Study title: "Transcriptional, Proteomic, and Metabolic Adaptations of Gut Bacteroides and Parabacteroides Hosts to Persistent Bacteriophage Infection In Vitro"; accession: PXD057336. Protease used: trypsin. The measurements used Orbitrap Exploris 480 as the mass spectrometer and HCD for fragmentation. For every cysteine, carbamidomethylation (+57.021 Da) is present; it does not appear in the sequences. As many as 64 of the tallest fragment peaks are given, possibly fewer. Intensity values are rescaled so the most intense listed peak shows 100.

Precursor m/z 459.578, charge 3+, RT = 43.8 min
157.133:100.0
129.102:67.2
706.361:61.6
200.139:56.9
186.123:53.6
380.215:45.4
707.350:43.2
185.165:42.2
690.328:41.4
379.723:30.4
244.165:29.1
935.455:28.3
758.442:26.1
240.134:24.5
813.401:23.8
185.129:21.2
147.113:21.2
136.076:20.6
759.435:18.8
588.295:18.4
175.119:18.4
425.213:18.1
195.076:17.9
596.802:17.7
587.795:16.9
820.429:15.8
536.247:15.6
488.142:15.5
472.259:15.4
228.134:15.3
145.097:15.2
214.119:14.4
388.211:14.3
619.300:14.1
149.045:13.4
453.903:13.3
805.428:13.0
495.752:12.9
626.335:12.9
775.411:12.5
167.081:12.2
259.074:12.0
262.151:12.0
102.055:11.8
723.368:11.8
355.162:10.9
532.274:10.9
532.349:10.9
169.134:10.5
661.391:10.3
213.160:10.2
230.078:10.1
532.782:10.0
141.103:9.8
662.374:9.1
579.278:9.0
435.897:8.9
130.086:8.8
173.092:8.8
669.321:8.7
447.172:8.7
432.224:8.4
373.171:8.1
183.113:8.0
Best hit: AIEKDLAT(-18.01)QYSR (prob. 0.45); alternatively AIEKDIAT(-18.01)QYSR (prob. 0.45)
Peak assignments, assuming the first: 175.12 (y(1)), 262.15 (y(2)), 425.21 (y(3)), 707.35 (y(6)), 820.43 (y(7)), 935.46 (y(8)), 532.27 (y(9) 2+), 596.80 (y(10) 2+), 435.90 (y(11) 3+), 185.13 (b(2)), 536.25 (y(4)-NH3), 690.33 (y(6)-NH3), 587.80 (y(10)-H2O 2+), 588.30 (y(10)-NH3 2+), 157.13 (a(2)), 453.90 (precursor-NH3 3+), 355.16 (EKD-H2O internal), 373.17 (EKD internal), 102.06 (imm. E), 136.08 (imm. Y)